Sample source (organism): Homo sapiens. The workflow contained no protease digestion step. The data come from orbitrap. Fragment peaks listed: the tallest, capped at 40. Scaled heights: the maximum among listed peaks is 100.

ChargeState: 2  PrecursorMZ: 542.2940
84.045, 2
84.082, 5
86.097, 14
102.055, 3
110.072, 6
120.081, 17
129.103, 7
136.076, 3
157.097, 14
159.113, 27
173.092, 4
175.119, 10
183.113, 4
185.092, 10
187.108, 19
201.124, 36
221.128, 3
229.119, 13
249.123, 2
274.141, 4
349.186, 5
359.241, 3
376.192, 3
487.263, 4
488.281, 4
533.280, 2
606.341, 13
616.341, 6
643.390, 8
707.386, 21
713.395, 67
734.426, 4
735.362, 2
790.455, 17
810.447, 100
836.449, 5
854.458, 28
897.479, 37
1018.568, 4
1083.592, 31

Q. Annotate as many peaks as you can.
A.
| m/z | ion |
|---|---|
| 359.241 | y3 +ARL |
| 488.281 | y4 +E |
| 616.341 | y5 +Q |
| 713.395 | y6 +P |
| 810.447 | y7 +P |
| 897.479 | y8 +S |
| 187.108 | b2 +SV |
| 274.141 | b3 +S |
| 159.113 | a2 |
| 157.097 | int SP-CO |
| 185.092 | int SP |
| 84.045 | Imm-E-H2O |
| 86.097 | Imm-L/I |
| 102.055 | Imm-E |

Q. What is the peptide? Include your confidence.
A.
  SVSPPQEARL (99%)

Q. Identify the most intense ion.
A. The peak at m/z 810.447 is y7: the last 7 residues (PPQEARL), charge 1+.

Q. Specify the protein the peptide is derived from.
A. FH1/FH2 domain-containing protein 3 (FHOD3, Q2V2M9), residues 426 to 435.

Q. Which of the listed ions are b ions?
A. b2 and b3.